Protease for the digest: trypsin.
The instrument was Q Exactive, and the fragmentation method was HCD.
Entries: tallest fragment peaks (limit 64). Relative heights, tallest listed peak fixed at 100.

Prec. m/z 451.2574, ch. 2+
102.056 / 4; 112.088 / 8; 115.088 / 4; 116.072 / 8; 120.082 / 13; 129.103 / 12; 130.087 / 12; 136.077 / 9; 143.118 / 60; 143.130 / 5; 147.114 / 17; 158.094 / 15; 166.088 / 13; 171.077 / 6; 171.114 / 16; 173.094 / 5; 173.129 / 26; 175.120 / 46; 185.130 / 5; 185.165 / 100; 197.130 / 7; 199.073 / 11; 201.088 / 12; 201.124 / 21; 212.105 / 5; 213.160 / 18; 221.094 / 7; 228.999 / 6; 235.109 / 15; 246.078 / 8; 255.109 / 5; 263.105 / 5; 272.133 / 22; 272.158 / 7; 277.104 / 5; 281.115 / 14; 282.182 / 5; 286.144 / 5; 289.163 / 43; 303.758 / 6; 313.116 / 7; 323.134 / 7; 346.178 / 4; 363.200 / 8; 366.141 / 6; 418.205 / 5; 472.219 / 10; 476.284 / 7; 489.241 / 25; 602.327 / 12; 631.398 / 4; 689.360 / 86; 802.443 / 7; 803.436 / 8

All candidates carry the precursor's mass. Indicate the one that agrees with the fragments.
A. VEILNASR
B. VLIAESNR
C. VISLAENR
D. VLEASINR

Best fit: C
Ion types: b and y; matched: 2 for A, 5 for B, 8 for C and 5 for D.

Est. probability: 99%
Peak annotations:
| m/z | ion |
|---|---|
| 102.06 | imm E |
| 112.09 | imm R-17 |
| 158.09 | y(1)-17 |
| 173.09 | int. AE-28 |
| 173.13 | int. IS-28 |
| 175.12 | y(1) |
| 185.13 | int. LA |
| 185.17 | a(2) |
| 201.09 | int. AE |
| 201.12 | int. IS |
| 213.16 | b(2) |
| 272.13 | y(2)-17 |
| 282.18 | b(3)-18 |
| 289.16 | y(2) |
| 418.21 | y(3) |
| 472.22 | y(4)-17 |
| 489.24 | y(4) |
| 602.33 | y(5) |
| 689.36 | y(6) |
| 802.44 | y(7) |